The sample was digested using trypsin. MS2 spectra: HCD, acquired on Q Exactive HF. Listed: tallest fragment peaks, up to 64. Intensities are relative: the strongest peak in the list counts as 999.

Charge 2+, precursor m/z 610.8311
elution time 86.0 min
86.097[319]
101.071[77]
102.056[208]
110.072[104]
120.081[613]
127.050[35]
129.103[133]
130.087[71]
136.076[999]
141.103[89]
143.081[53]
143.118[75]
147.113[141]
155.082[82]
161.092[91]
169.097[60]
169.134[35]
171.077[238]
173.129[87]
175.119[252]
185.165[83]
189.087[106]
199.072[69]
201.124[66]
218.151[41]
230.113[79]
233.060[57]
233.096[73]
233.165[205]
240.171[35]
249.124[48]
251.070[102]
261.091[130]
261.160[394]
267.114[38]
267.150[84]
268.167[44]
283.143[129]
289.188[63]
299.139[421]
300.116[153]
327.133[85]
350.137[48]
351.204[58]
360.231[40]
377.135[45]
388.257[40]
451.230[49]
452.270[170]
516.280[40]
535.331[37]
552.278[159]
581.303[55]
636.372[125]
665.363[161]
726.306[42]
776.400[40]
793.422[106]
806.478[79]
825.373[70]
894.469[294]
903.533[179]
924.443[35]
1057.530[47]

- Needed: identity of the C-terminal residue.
  Lysine, written K.

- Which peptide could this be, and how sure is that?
  TSEPGITFVAAK
Confidence in the match: 99%
Runners-up: n/a

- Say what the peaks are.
  immonium F = 120.081, immonium L/I = 86.097, b2-H2O = 171.077, immonium E = 102.056, y9 = 903.533, y9²⁺ = 452.270, b3-H2O = 300.116, y1 = 147.113, y1-H2O = 129.103, y6 = 636.372, b2 = 189.087, a2 = 161.092, y8 = 806.478, y1-NH3 = 130.087, y2-NH3 = 201.124, y3 = 289.188, int PGI = 268.167, y2 = 218.151, y4 = 388.257, int PGITF = 516.280, y5 = 535.331

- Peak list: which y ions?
  y1, y2, y3, y4, y5, y6, y8 and y9.

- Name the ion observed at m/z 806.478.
  The peak at m/z 806.478 comes from y8, that is, the last 8 residues (GITFVAAK), charge 1+.

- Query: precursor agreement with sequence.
  Calculated m/z 610.8297 implies an error of +2.3 ppm.